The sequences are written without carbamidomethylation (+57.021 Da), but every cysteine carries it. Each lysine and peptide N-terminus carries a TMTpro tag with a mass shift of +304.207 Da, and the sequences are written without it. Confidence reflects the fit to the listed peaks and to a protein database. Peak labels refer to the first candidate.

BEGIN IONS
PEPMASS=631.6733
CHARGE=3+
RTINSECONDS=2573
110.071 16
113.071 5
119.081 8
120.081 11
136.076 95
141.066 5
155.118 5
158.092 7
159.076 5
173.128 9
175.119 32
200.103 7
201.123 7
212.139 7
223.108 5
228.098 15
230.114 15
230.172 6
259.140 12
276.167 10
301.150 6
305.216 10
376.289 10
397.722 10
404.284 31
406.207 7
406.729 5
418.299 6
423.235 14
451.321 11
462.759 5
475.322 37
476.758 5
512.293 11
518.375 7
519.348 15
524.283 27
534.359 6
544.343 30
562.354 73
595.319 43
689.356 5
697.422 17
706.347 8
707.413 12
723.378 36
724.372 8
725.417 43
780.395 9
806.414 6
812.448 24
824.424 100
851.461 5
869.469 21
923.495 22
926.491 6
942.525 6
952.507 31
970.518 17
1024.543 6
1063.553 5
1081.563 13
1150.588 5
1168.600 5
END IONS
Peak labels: 175.119 -> y1 +R, 276.167 -> y2 +T, 423.235 -> y3 +F, 524.283 -> y4 +T, 595.319 -> y5 +A, 723.378 -> y6 +Q, 824.424 -> y7 +T, 923.495 -> y8 +V, 1024.543 -> y9 +T, 1081.563 -> y10 +G, 1168.600 -> y11 +S, 404.284 -> b1 +V, 475.322 -> b2 +A, 562.354 -> b3 +S, 725.417 -> b4 +Y, 812.448 -> b5 +S, 869.469 -> b6 +G, 970.518 -> b7 +T, 158.092 -> y1-NH3, 259.140 -> y2-NH3, 406.207 -> y3-NH3, 706.347 -> y6-NH3, 806.414 -> y7-H2O, 1063.553 -> y10-H2O, 1150.588 -> y11-H2O, 544.343 -> b3-H2O, 851.461 -> b6-H2O, 952.507 -> b7-H2O, 376.289 -> a1, 534.359 -> a3, 697.422 -> a4, 942.525 -> a7, 141.066 -> int. AS-H2O, 159.076 -> int. AS, 173.128 -> int. TV-CO, 200.103 -> int. QA, 201.123 -> int. TV, 230.114 -> int. TQ, 301.150 -> int. TQA, 120.081 -> imm. F, 136.076 -> imm. Y, 305.216 -> intact tag
Best candidate: VASYSGTVTQATFTR - 99%
PTMs: only the fixed ones
Precursor error: +0.9 ppm
Intensity explained: 83%
Bonds covered: 14 of 14
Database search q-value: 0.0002
Protein: Protein TASOR 2 (TASOR2, Q5VWN6)
Protein's organism: Homo sapiens
Stretches of unproven order: none

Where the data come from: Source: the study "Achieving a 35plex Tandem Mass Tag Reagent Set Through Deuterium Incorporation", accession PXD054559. This one is from Homo sapiens. Proteins were digested with trypsin. Fragmentation by HCD.